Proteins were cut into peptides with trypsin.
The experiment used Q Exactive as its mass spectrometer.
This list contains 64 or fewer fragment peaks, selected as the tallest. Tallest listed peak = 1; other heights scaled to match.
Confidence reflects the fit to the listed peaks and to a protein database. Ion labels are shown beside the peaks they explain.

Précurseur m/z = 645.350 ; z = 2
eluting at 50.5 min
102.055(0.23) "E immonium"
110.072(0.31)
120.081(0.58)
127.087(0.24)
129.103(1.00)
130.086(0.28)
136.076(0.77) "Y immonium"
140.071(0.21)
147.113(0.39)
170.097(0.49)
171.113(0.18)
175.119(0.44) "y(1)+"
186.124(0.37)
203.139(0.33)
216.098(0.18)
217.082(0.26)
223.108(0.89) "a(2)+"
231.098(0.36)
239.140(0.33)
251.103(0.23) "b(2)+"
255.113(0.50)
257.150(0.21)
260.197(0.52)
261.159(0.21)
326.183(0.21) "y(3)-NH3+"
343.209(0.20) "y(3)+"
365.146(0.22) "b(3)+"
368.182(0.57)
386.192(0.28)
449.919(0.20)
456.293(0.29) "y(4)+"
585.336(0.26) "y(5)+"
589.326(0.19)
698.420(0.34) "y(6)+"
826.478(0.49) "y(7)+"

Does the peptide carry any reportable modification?
Nope.

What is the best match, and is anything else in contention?
SYNVQLELPAR
Certainty: 99%
Alternatives: none

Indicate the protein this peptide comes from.
Nidogen 2 (NID2, F6VYL1), residues 211 to 221.

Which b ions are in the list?
b2 and b3.